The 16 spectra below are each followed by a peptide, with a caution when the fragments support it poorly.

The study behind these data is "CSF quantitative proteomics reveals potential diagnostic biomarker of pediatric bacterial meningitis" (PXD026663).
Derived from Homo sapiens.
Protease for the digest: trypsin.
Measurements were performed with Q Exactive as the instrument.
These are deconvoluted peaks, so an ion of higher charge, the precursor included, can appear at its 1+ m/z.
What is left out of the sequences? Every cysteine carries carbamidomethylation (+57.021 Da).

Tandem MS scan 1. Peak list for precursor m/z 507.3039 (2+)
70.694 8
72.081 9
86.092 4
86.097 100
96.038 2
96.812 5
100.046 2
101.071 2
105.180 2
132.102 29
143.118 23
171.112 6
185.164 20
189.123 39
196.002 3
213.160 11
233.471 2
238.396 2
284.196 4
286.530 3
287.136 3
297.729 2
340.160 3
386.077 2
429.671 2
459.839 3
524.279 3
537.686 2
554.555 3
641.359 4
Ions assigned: 132.102 = y1 +L, 189.123 = y2 +G, 213.160 = b2 +LV, 284.196 = b3 +A, 641.359 = b7, 171.112 = y2-H2O, 185.164 = a2, 287.136 = internal ASQ, 72.081 = imm V, 86.097 = imm L/I, 101.071 = imm Q
Possible identities:
- LVAASQAALGL [99%]
Monoisotopic mass: 1012.5917 Da
Precursor error: +1.5 ppm
Matched intensity: 74%
Bond coverage: 5 of 10
Protein's organism: Homo sapiens
Neutral mass: 1012.593 Da

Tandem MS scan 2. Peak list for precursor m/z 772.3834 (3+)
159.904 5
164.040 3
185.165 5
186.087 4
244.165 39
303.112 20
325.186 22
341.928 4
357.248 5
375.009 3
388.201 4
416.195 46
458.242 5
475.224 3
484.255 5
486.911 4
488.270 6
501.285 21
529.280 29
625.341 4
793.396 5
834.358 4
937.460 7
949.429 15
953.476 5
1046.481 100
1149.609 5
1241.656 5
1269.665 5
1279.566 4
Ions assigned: 949.429 = y8, 475.224 = y8²⁺, 1046.481 = y9 +P, 186.087 = b2 +GQ, 793.396 = b7, 1269.665 = b11, 1241.656 = a11, 325.186 = internal PQV
Possible identities:
- GQPREPQVYTLPPSQEEMTK [60%]
Neutral mass: 2314.128 Da

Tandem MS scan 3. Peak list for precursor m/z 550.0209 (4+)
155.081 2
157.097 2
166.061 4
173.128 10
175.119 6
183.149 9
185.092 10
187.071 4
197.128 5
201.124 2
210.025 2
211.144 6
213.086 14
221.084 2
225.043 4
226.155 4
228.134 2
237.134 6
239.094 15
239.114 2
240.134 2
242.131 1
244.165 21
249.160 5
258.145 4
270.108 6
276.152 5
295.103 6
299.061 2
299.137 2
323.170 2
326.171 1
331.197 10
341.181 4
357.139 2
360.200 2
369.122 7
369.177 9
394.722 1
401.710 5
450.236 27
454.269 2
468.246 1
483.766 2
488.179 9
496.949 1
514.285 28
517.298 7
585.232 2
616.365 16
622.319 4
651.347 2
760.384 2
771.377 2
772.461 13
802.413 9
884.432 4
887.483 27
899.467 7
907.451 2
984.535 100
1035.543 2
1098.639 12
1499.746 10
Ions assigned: 244.165 = y2 +PK, 331.197 = y3 +S, 517.298 = y5 +VS, 760.384 = y8 +GEG, 907.451 = y9 +F, 1035.543 = y10 +K, 1499.746 = y14, 488.179 = b5, 585.232 = b6 +P, 226.155 = y2-H2O, 157.097 = y3-H2O²⁺
Possible identities:
- MPDSGPLPETHKFGEGVSSPK [90%]
Monoisotopic mass: 2196.0521 Da
Precursor error: +1.1 ppm
Matched intensity: 14%
Bond coverage: 9 of 20
Protein's organism: Homo sapiens
Neutral mass: 2196.054 Da

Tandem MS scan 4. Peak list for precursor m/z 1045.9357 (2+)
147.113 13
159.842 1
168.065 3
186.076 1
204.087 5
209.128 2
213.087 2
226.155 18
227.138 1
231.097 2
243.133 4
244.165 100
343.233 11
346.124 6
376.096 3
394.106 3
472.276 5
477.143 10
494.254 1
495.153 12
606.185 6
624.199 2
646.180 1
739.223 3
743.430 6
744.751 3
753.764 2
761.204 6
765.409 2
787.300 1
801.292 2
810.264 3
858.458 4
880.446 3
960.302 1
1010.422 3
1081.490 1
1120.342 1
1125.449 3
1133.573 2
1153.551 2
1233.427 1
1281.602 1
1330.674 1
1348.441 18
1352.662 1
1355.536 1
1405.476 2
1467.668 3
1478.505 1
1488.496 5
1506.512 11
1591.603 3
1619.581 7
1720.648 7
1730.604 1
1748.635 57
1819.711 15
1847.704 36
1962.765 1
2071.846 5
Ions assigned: 147.113 = y1 +K, 244.165 = y2 +P, 1847.704 = b15, 226.155 = y2-H2O, 227.138 = y2-NH3, 1819.711 = a15
Possible identities:
- [+42.0106]-M[+15.9949]EDPNPEENM[+15.9949]KQQDSPK [50%]
- [+42.0106]-M[+15.9949]EDPNPEENM[+15.9949]KQQSDPK [5%]
These differ by one swap of neighbours.
Neutral mass: 2089.857 Da

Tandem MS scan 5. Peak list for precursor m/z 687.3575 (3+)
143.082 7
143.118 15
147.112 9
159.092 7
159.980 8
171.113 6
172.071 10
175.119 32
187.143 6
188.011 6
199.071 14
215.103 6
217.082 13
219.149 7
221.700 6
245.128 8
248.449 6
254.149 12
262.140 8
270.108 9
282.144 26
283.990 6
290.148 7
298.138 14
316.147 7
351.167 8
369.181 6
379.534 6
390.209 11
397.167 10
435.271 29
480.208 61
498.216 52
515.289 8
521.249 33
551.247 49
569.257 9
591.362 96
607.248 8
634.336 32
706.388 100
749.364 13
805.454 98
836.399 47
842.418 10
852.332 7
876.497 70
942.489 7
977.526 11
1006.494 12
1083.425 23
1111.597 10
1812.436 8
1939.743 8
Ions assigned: 175.119 = y1 +R, 390.209 = y3 +SQ, 521.249 = y4 +M, 634.336 = y5 +L, 749.364 = y6 +D, 836.399 = y7 +S, 1006.494 = y9 +GI, 172.071 = b2 +GN, 842.418 = b8, 1111.597 = b11 +VLG
Possible identities:
- GNLVYHSAVLGISDLMSQR [99%]
Monoisotopic mass: 2059.0521 Da
Precursor error: -0.7 ppm
Matched intensity: 19%
Bond coverage: 10 of 18
Protein's organism: Homo sapiens
Neutral mass: 2059.051 Da

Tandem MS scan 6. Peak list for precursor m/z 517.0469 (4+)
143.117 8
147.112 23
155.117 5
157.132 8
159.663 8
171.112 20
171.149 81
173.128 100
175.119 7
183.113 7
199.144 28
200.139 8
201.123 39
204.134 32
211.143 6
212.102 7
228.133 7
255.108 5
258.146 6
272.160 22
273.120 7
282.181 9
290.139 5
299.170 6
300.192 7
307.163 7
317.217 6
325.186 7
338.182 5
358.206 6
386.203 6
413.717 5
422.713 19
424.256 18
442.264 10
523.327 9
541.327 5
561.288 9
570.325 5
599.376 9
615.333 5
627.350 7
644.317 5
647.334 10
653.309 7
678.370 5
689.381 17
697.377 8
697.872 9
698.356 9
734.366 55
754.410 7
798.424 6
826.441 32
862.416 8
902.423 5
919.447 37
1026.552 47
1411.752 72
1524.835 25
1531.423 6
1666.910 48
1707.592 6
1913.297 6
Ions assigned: 147.112 = y1 +K, 204.134 = y2 +G, 317.217 = y3 +I, 561.288 = y5 +DE, 689.381 = y6 +K, 826.441 = y7 +H, 1026.552 = y9 +SI, 570.325 = y10²⁺ +I, 627.350 = y11²⁺ +N, 1411.752 = y13 +GT, 1524.835 = y14 +L, 1666.910 = y16 +AA, 199.144 = b2 +VV, 300.192 = b3 +T, 541.327 = b6 +VAA, 697.377 = y13-H2O²⁺, 697.872 = y13-NH3²⁺, 754.410 = y14-NH3²⁺, 282.181 = b3-H2O, 523.327 = b6-H2O, 171.149 = a2, 143.117 = internal VA-CO, 171.112 = internal VA, 173.128 = internal VT-CO, 183.113 = internal VT-H2O, 200.139 = internal NI-CO, 201.123 = internal VT, 228.133 = internal NI, 255.108 = internal GTN-H2O, 272.160 = internal TVA, 273.120 = internal GTN, 338.182 = internal SIH, 386.203 = internal LGTN
Possible identities:
- VVTVAALGTNISIHKDEIGK [99%]
Monoisotopic mass: 2064.1579 Da
Precursor error: +0.3 ppm
Matched intensity: 70%
Bond coverage: 14 of 19
Protein's organism: Homo sapiens
Neutral mass: 2064.158 Da

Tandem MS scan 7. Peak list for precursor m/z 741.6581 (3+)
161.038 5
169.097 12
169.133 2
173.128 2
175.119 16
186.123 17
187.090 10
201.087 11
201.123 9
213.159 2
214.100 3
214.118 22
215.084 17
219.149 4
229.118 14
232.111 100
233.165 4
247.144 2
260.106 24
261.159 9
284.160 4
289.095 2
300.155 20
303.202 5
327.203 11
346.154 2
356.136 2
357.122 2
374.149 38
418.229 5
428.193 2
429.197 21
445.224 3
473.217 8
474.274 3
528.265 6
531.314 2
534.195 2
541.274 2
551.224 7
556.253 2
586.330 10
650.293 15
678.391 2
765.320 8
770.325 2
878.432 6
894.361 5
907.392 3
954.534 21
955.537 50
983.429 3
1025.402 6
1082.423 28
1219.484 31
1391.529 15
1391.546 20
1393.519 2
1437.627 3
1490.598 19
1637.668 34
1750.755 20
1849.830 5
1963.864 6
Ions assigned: 175.119 = y1 +R, 551.224 = y4 +TCD, 650.293 = y5 +V, 765.320 = y6 +D, 894.361 = y7 +E, 1025.402 = y8 +M, 1082.423 = y9 +G, 1219.484 = y10 +H, 1391.529 = y12 +GD, 1490.598 = y13 +V, 1637.668 = y14 +F, 1750.755 = y15 +I, 1849.830 = y16 +V, 1963.864 = y17 +N, 260.106 = b2 +CV, 374.149 = b3 +N, 473.217 = b4 +V, 534.195 = y4-NH3, 356.136 = b3-H2O, 357.122 = b3-NH3, 232.111 = a2, 346.154 = a3, 445.224 = a4, 173.128 = internal VT-CO, 186.123 = internal VN-CO, 201.123 = internal VT, 213.159 = internal VI, 214.118 = internal VN, 219.149 = internal FV-CO, 233.165 = internal IF-CO, 247.144 = internal FV, 261.159 = internal IF, 327.203 = internal NVI, 474.274 = internal NVIF
Possible identities:
- CVNVIFVGDHGMEDVTCDR [99%]
Monoisotopic mass: 2221.9555 Da
Precursor error: -1.3 ppm
Matched intensity: 64%
Bond coverage: 14 of 18
Protein's organism: Homo sapiens
Neutral mass: 2221.952 Da

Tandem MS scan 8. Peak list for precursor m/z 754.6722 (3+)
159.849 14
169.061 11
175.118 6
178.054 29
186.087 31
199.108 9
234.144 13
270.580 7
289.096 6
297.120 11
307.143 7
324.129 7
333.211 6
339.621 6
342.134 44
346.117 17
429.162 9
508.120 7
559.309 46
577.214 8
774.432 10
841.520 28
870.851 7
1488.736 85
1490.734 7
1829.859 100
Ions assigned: 234.144 = y2 +SK, 333.211 = y3 +V, 559.309 = y5 +PE, 774.432 = y7 +SK, 1488.736 = y13, 1829.859 = y16 +PED, 186.087 = b2 +AN, 346.117 = b3 +C, 169.061 = b2-NH3, 289.096 = internal CQ, 429.162 = internal SPED
Possible identities:
- ANCSPEDPCQETVSKPEVSK [90%]
Monoisotopic mass: 2260.9940 Da
Precursor error: +0.3 ppm
Matched intensity: 63%
Bond coverage: 8 of 19
Protein's organism: Homo sapiens
Neutral mass: 2260.995 Da

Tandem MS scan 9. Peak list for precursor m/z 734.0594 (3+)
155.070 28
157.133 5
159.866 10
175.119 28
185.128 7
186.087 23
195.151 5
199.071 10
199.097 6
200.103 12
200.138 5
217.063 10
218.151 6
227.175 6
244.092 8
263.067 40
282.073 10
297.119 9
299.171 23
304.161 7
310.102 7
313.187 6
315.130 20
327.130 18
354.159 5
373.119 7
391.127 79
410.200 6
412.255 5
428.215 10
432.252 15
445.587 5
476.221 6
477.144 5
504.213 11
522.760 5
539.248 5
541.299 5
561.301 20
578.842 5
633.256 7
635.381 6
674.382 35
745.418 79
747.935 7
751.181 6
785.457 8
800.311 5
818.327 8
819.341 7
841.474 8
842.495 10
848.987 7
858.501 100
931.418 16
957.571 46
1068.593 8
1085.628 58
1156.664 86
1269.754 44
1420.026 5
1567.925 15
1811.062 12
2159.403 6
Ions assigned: 175.119 = y1 +R, 304.161 = y2 +E, 432.252 = y3 +K, 561.301 = y4 +E, 674.382 = y5 +L, 745.418 = y6 +A, 858.501 = y7 +L, 957.571 = y8 +V, 1085.628 = y9 +Q, 1156.664 = y10 +A, 578.842 = y10²⁺, 1269.754 = y11 +L, 635.381 = y11²⁺, 1567.925 = y14 +GQL, 848.987 = y15²⁺ +E, 263.067 = b2 +M[+15.9949]D, 391.127 = b3 +Q, 504.213 = b4 +L, 633.256 = b5 +E, 818.327 = b7 +GQ, 931.418 = b8 +L, 841.474 = y7-NH3, 1068.593 = y9-NH3, 199.071 = b2-CH4SO, 327.130 = b3-CH4SO, 373.119 = b3-H2O, 800.311 = b7-H2O, 157.133 = internal LA-CO, 185.128 = internal LA, 186.087 = internal GQ, 200.103 = internal AQ, 227.175 = internal LL, 244.092 = internal DQ, 297.119 = internal EGQ-H2O, 299.171 = internal GQL, 313.187 = internal LAQ, 315.130 = internal EGQ, 412.255 = internal GQLL, 428.215 = internal QLEG
Possible identities:
- M[+15.9949]DQLEGQLLAQVLALEKER [99%]
Monoisotopic mass: 2199.1569 Da
Precursor error: -0.2 ppm
Matched intensity: 83%
Bond coverage: 16 of 18
Protein's organism: Homo sapiens
Neutral mass: 2199.156 Da

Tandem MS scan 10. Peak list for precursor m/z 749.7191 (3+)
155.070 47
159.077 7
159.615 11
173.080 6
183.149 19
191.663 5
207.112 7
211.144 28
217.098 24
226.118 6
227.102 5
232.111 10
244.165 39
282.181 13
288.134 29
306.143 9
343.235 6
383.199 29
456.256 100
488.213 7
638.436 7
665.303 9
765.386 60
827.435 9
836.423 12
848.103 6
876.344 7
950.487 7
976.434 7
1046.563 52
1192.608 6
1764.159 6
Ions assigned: 456.256 = y4, 765.386 = y7 +PPD, 383.199 = y7²⁺, 836.423 = y8 +A, 1046.563 = y10 +PL, 876.344 = b10, 232.111 = a2, 183.149 = internal LP-CO, 211.144 = internal LP, 282.181 = internal PLA
Possible identities:
- CVGSGGATEGVLLPLAPPDPSPR [60%]
Neutral mass: 2246.135 Da

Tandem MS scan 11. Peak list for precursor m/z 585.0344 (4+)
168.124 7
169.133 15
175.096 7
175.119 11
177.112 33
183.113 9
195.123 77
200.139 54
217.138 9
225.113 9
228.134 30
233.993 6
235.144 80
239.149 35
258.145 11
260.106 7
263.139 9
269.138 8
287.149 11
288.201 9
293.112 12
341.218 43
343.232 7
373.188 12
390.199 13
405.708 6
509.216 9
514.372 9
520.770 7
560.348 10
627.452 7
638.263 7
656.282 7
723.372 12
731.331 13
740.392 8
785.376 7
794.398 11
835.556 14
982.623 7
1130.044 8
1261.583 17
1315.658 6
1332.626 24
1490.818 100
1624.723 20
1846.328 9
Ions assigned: 390.199 = y3 +NEK, 723.372 = y6 +GYL, 794.398 = y7 +A, 1261.583 = y11, 1332.626 = y12 +A, 731.331 = y13²⁺ +E, 1624.723 = y14 +Y, 228.134 = b2 +NI, 341.218 = b3 +L, 258.145 = y2-H2O, 200.139 = a2, 373.188 = internal LMQ
Possible identities:
- NILMQLYEANSEHAGYLNEK [90%]
Monoisotopic mass: 2336.1107 Da
Precursor error: -0.9 ppm
Matched intensity: 31%
Bond coverage: 9 of 19
Protein's organism: Homo sapiens
Neutral mass: 2336.108 Da

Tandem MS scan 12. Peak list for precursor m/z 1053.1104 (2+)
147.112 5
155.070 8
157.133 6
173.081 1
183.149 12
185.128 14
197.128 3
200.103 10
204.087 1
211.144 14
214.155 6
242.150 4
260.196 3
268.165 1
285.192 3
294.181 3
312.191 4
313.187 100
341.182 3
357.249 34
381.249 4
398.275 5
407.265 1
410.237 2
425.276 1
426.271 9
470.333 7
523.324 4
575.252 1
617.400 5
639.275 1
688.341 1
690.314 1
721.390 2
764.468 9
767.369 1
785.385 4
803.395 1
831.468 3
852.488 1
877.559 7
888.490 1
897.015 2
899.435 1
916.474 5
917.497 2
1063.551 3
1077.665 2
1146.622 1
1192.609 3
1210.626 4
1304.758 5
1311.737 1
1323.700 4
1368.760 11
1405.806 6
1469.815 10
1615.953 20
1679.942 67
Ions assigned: 147.112 = y1 +K, 260.196 = y2 +L, 357.249 = y3 +P, 470.333 = y4 +L, 617.400 = y5 +F, 764.468 = y6 +F, 877.559 = y7 +I, 1077.665 = y9 +SI, 1311.737 = y11 +SM[+15.9949], 1368.760 = y12 +G, 1469.815 = y13 +T, 1679.942 = y15 +PL, 897.015 = y16²⁺ +L, 185.128 = b2 +IA, 313.187 = b3 +Q, 426.271 = b4 +L, 523.324 = b5 +P, 1304.758 = y12-CH4SO, 1405.806 = y13-CH4SO, 1615.953 = y15-CH4SO, 831.468 = y15-H2O²⁺, 157.133 = a2, 285.192 = a3, 398.275 = a4, 183.149 = internal LP-CO, 200.103 = internal AQ, 211.144 = internal LP, 214.155 = internal QL-CO, 242.150 = internal QL, 294.181 = internal PLT-H2O, 312.191 = internal PLT, 410.237 = internal AQLP, 425.276 = internal LPLT
Possible identities:
- IAQLPLTGSM[+15.9949]SIIFFLPLK [99%]
Monoisotopic mass: 2104.2006 Da
Precursor error: +2.7 ppm
Matched intensity: 87%
Bond coverage: 15 of 18
Protein's organism: Homo sapiens
Neutral mass: 2104.206 Da

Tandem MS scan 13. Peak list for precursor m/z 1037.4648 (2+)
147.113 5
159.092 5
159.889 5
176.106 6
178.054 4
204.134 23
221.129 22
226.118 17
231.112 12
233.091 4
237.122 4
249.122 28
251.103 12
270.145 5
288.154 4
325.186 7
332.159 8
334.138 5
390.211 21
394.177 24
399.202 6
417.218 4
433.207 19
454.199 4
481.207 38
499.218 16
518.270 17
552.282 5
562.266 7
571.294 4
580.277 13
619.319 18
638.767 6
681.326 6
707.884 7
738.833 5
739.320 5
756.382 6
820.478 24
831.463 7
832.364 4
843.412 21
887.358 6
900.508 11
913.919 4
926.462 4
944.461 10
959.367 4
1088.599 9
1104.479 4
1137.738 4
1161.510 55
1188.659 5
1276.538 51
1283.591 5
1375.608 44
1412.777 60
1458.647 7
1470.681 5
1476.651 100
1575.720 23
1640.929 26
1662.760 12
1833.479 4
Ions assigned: 147.113 = y1 +K, 204.134 = y2 +G, 390.211 = y3 +W, 518.270 = y5 +GA, 619.319 = y6 +T, 756.382 = y7 +H, 843.412 = y8 +S, 944.461 = y9 +T, 1104.479 = y10 +C, 1161.510 = y11 +G, 1276.538 = y12 +D, 638.767 = y12²⁺, 1375.608 = y13 +V, 1476.651 = y14 +T, 738.833 = y14²⁺, 1575.720 = y15 +V, 1662.760 = y16 +S, 249.122 = b2 +FT, 499.218 = b4 +YS, 926.462 = y9-H2O, 1458.647 = y14-H2O, 231.112 = b2-H2O, 394.177 = b3-H2O, 481.207 = b4-H2O, 580.277 = b5-H2O, 681.326 = b6-H2O, 221.129 = a2, 233.091 = internal YS-H2O, 251.103 = internal YS, 270.145 = internal SVT-H2O, 288.154 = internal SVT, 159.092 = imm W
Possible identities:
- FTYSVTVDGCTSHTGAWGK [90%]
Monoisotopic mass: 2072.9262 Da
Precursor error: -5.4 ppm
Matched intensity: 68%
Bond coverage: 16 of 18
Protein's organism: Homo sapiens
Neutral mass: 2072.915 Da

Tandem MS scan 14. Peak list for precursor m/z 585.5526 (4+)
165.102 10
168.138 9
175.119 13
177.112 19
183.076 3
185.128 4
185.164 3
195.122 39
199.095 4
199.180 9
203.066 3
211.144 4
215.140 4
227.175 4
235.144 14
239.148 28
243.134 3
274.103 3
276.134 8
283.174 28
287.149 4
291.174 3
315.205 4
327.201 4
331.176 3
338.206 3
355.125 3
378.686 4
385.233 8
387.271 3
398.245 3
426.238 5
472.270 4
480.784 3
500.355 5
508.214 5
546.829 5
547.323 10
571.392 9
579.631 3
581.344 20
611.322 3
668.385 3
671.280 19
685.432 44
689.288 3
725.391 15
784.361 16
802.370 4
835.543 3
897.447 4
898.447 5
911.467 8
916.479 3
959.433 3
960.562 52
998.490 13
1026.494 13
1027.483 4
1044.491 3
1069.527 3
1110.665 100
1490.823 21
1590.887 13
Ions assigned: 581.344 = y5, 291.174 = y5²⁺, 668.385 = y6 +S, 725.391 = y7 +G, 911.467 = y9 +DA, 998.490 = y10 +S, 1069.527 = y11 +A, 689.288 = b6, 802.370 = b7 +I, 1044.491 = b9 +IE, 183.076 = b2-H2O, 508.214 = b5-H2O, 671.280 = b6-H2O, 784.361 = b7-H2O, 897.447 = b8-H2O, 1026.494 = b9-H2O
Possible identities:
- EATSHYIIELLASDAGSPSLHK [90%]
Monoisotopic mass: 2338.1805 Da
Precursor error: +0.3 ppm
Matched intensity: 20%
Bond coverage: 9 of 21
Protein's organism: Homo sapiens
Neutral mass: 2338.181 Da

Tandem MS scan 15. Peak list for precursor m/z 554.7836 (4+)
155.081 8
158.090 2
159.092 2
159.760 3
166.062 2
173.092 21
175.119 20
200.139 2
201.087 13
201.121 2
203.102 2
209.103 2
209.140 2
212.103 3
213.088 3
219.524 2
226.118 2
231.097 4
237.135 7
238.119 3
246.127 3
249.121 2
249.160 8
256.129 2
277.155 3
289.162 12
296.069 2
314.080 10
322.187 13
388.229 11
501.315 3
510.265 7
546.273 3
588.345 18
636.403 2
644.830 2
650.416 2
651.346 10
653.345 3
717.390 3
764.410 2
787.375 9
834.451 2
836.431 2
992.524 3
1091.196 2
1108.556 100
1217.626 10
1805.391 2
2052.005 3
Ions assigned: 175.119 = y1 +R, 1108.556 = b11, 158.090 = y1-NH3, 546.273 = y11-NH3²⁺, 226.118 = internal PAG
Possible identities:
- ALLPAPVNCGDLQPAGPESPGR [35%]
Neutral mass: 2215.105 Da

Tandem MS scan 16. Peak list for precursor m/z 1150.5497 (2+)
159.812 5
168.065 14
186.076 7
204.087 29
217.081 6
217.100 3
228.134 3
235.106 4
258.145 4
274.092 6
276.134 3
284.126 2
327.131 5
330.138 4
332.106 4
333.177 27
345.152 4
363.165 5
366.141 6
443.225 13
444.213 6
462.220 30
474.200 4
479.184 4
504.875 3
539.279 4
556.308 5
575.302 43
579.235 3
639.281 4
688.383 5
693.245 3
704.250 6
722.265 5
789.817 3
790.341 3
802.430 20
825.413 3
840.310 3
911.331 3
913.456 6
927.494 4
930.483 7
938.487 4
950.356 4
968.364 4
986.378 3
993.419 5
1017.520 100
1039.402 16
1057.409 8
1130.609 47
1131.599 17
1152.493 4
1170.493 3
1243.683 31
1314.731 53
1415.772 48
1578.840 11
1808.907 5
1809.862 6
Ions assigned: 333.177 = y3 +GEK, 462.220 = y4 +E, 575.302 = y5 +L, 688.383 = y6 +I, 802.430 = y7 +N, 930.483 = y8 +Q, 1017.520 = y9 +S, 1130.609 = y10 +I, 1243.683 = y11 +L, 1314.731 = y12 +A, 1415.772 = y13 +T, 1578.840 = y14 +Y, 1808.907 = y16 +DD, 276.134 = b3 +AGF, 363.165 = b4 +S, 722.265 = b7 +EDD, 986.378 = b9 +YT, 1057.409 = b10 +A, 1170.493 = b11 +L, 258.145 = y2-H2O, 444.213 = y4-H2O, 913.456 = y8-NH3, 345.152 = b4-H2O, 474.200 = b5-H2O, 704.250 = b7-H2O, 968.364 = b9-H2O, 1039.402 = b10-H2O, 1152.493 = b11-H2O, 217.081 = internal SE, 228.134 = internal NI, 235.106 = internal FS, 330.138 = internal SQN, 332.106 = internal SED, 443.225 = internal ISQN
Possible identities:
- AGFSEDDYTALISQNILEGEK [99%]
Monoisotopic mass: 2299.0856 Da
Precursor error: -0.3 ppm
Matched intensity: 77%
Bond coverage: 15 of 20
Protein's organism: Homo sapiens
Neutral mass: 2299.085 Da